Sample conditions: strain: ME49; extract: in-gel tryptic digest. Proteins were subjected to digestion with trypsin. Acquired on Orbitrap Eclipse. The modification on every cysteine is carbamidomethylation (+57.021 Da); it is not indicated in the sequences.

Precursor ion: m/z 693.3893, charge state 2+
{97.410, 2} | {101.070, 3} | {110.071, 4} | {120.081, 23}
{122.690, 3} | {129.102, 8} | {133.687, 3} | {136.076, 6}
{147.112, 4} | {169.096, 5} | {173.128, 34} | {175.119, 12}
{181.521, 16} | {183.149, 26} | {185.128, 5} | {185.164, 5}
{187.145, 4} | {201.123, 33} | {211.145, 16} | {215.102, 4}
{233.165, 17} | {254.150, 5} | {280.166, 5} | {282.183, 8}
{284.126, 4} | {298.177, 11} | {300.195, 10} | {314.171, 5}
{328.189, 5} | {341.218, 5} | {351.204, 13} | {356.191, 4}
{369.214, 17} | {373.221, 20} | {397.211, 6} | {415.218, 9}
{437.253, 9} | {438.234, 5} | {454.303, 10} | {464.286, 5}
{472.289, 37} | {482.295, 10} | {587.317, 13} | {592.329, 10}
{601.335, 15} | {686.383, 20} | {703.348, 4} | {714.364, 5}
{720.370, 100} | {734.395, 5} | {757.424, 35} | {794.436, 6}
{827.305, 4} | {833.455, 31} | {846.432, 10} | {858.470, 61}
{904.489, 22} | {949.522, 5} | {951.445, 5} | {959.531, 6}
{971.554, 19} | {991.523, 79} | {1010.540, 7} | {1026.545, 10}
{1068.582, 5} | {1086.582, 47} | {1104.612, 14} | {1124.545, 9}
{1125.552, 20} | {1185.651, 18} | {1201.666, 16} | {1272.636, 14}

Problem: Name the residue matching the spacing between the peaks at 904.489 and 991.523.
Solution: Gap of 87.034 observed, consistent with residue mass 87.032 for serine (S).

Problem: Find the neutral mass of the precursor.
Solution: 1384.764 Da = 2 × (m/z − 1.00728).

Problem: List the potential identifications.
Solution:
#1 LAPLSALPADYVR (very likely, 90%)

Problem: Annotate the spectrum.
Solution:
y6: 720.37
y9: 991.52
y10-H2O: 1086.58
y7: 833.46
y8: 904.49
int. APLS: 369.21
y11: 1201.67
y11++: 601.34
y10: 1104.61
y1: 175.12
int. PLS: 298.18
a5: 454.30
b5: 482.30
y11-H2O++: 592.33
y3: 437.25
b3: 282.18
imm(Y): 136.08
int. LPAD: 397.21
int. PLS-H2O: 280.17
b10: 949.52
b2: 185.13
b5-H2O: 464.29
y6-NH3: 703.35
int. PAD: 284.13

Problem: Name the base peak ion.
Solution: The identity of the m/z 720.370 peak is y6: the last 6 residues (PADYVR), charge 1+.

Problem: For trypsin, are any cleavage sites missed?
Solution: No.

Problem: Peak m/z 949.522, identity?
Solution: Assignment for m/z 949.522: b10, i.e. the first 10 residues (LAPLSALPAD), charge 1+.